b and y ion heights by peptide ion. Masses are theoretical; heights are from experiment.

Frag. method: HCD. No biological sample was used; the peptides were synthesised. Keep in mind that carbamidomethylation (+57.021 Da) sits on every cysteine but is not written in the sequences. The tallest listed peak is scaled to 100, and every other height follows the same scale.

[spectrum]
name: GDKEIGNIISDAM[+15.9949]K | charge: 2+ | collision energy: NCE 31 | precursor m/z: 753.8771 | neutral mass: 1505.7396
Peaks
[964.477, 100] <y9> | [430.193, 98] <b4> | [543.277, 63] <b5> | [567.244, 63] <y5> | [1077.561, 54] <y10> | [680.328, 50] <y6>
[365.185, 44] <y3> | [301.151, 35] <b3> | [1142.569, 35] <b11> | [667.853, 31] <y12(2+)> | [1206.604, 27] <y11> | [294.148, 23] <y2>
[147.113, 21] <y1> | [827.426, 21] <b8> | [480.212, 19] <y4> | [793.412, 17] <y7> | [907.455, 17] <y8> | [714.342, 15] <b7>
[600.299, 13] <b6> | [940.510, 12] <b9> | [725.366, 6] <y13(2+)> | [1213.606, 6] <b12> | [1027.542, 4] <b10> | [397.210, 2] <y7(2+)>
[607.307, 2] <b12(2+)> | [1360.641, 2] <b13>

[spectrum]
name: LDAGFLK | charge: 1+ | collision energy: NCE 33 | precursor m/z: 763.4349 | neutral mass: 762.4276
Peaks
[535.324, 100] <y5> | [260.197, 56] <y2> | [504.245, 55] <b5> | [357.177, 34] <b4> | [464.287, 27] <y4> | [147.113, 25] <y1>
[407.265, 23] <y3> | [650.351, 18] <y6> | [229.118, 16] <b2> | [300.155, 10] <b3> | [617.329, 9] <b6>

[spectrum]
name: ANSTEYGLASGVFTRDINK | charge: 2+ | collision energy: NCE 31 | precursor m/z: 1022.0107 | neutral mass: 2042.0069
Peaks
[1207.643, 100] <y11> | [1136.606, 88] <y10> | [1377.749, 81] <y13> | [1049.574, 50] <y9> | [261.156, 38] <y2> | [893.484, 38] <y7>
[1540.812, 31] <y14> | [770.910, 25] <y14(2+)> | [929.471, 25] <y17(2+)> | [1320.727, 25] <y12> | [746.416, 19] <y6> | [503.210, 12] <b5>
[836.378, 12] <b8> | [986.492, 12] <y18(2+)> | [186.087, 6] <b2> | [689.378, 6] <y13(2+)> | [835.431, 6] <y15(2+)> | [885.955, 6] <y16(2+)>
[1669.782, 6] <b16>

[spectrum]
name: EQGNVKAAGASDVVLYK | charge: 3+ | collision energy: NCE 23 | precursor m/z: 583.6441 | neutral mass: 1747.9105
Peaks
[746.412, 100] <y15(2+)> | [823.456, 79] <y7> | [736.424, 41] <y6> | [951.515, 37] <y9> | [611.346, 36] <y12(2+)> | [522.329, 29] <y4>
[412.232, 26] <y7(2+)> | [621.397, 23] <y5> | [660.880, 20] <y13(2+)> | [423.260, 18] <y3> | [310.176, 17] <y2> | [258.108, 15] <b2>
[894.493, 12] <y8> | [147.113, 8] <y1> | [1022.552, 8] <y10> | [476.261, 7] <y9(2+)> | [717.901, 7] <y14(2+)> | [447.750, 6] <y8(2+)>
[511.779, 5] <y10(2+)> | [1093.589, 5] <y11> | [528.241, 4] <b5> | [564.768, 3] <b12(2+)> | [801.910, 3] <b16(2+)> | [399.709, 2] <b8(2+)>
[463.738, 2] <b10(2+)> | [547.298, 2] <y11(2+)> | [798.410, 2] <b8>

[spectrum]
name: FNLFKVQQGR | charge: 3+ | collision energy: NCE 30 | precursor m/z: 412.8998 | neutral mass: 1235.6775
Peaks
[587.326, 100] <y5> | [488.258, 70] <y4> | [360.199, 46] <y3> | [232.140, 24] <y2> | [431.748, 14] <y7(2+)> | [175.119, 12] <y1>
[358.214, 8] <y6(2+)> | [650.366, 4] <b5> | [862.489, 4] <y7> | [715.421, 3] <y6> | [325.687, 1] <b5(2+)> | [545.312, 1] <y9(2+)>

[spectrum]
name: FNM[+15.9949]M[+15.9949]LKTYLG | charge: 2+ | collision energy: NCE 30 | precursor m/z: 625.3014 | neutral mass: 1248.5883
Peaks
[189.123, 100] <y2> | [262.119, 54] <b2> | [1061.479, 40] <b8> | [581.329, 34] <y5> | [409.154, 31] <b3> | [898.416, 30] <b7>
[494.746, 26] <y8(2+)> | [669.273, 25] <b5> | [449.712, 21] <b7(2+)> | [841.449, 21] <y7> | [988.484, 21] <y8> | [556.189, 19] <b4>
[694.413, 19] <y6> | [551.767, 15] <y9(2+)> | [797.368, 15] <b6> | [531.243, 14] <b8(2+)> | [352.187, 9] <y3> | [1102.527, 7] <y9>
[453.234, 6] <y4> | [587.785, 6] <b9(2+)> | [399.188, 4] <b6(2+)>

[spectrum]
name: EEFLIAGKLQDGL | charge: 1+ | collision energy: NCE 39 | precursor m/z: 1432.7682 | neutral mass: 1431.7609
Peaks
[259.092, 100] <b2> | [406.161, 83] <b3> | [519.245, 19] <b4> | [132.102, 3] <y1> | [189.123, 3] <y2> | [632.329, 3] <b5>
[673.388, 3] <y6> | [1001.567, 3] <b9> | [730.409, 2] <y7> | [801.446, 2] <y8> | [432.209, 1] <y4>

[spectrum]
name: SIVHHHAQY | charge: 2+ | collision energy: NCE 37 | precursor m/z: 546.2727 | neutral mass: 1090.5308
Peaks
[201.123, 100] <b2> | [518.236, 72] <y4> | [574.310, 58] <b5> | [356.188, 55] <b6(2+)> | [655.295, 53] <y5> | [711.369, 44] <b6>
[437.251, 39] <b4> | [782.406, 34] <b7> | [391.706, 32] <b7(2+)> | [792.354, 32] <y6> | [328.151, 26] <y5(2+)> | [891.422, 24] <y7>
[182.081, 23] <y1> | [455.736, 23] <b8(2+)> | [396.680, 20] <y6(2+)> | [310.140, 19] <y2> | [446.215, 19] <y7(2+)> | [300.192, 6] <b3>
[381.177, 4] <y3> | [502.757, 2] <y8(2+)> | [910.464, 2] <b8>

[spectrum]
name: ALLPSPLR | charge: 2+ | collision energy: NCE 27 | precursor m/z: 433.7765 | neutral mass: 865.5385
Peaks
[569.341, 100] <y5> | [185.128, 33] <b2> | [285.174, 27] <y5(2+)> | [682.425, 12] <y6> | [341.716, 8] <y6(2+)> | [385.256, 6] <y3>
[472.288, 6] <y4> | [298.213, 5] <b3> | [175.119, 1] <y1>